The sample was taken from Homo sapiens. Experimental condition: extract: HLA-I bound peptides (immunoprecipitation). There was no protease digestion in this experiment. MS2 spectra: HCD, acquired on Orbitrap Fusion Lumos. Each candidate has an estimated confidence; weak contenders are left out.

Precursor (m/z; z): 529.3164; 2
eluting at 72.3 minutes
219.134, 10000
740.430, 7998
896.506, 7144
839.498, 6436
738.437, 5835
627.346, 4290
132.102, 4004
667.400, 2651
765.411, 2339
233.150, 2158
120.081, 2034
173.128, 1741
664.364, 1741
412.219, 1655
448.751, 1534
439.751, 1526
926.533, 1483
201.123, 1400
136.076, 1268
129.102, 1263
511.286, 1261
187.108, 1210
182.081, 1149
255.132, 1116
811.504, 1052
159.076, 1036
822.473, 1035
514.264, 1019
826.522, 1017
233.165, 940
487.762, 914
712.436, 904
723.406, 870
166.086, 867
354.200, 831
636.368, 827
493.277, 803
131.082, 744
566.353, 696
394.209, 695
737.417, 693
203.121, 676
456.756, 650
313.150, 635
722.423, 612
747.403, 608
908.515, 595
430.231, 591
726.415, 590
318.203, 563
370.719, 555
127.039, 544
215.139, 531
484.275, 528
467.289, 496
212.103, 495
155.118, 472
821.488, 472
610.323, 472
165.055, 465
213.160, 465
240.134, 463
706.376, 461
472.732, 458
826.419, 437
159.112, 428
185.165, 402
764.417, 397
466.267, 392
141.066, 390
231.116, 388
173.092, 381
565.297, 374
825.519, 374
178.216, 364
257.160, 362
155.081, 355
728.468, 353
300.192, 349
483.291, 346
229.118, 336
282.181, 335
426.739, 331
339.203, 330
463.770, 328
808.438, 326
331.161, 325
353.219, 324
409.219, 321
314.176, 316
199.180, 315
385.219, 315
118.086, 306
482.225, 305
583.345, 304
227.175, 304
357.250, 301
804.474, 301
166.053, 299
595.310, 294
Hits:
  KQQELLVSL, almost certain, 99%
Modified residues: none | Molecular formula: C47H84N12O15 | Calculated monoisotopic mass: 1056.6179 Da | Error: +0.3 ppm | Share of listed intensity explained: 41% | Cleavages seen: 7 of 8 | Organism: Homo sapiens | Neutral mass: 1056.618 Da | Stretches of unproven order: K1-Q2
Ions assigned: 132.102: y1; 201.123: y2-H2O; 219.134: y2; 240.134: b2-NH3; 257.160: b2; 300.192: y3-H2O; 314.176: b5^2; 318.203: y3; 370.719: b6^2; 385.219: b3; 463.770: b8^2; 484.275: internal QELL; 514.264: b4; 610.323: b5-NH3; 627.346: b5; 712.436: a6; 722.423: b6-H2O; 723.406: b6-NH3; 740.430: b6; 811.504: a7; 821.488: b7-H2O; 822.473: b7-NH3; 839.498: b7; 908.515: b8-H2O; 926.533: b8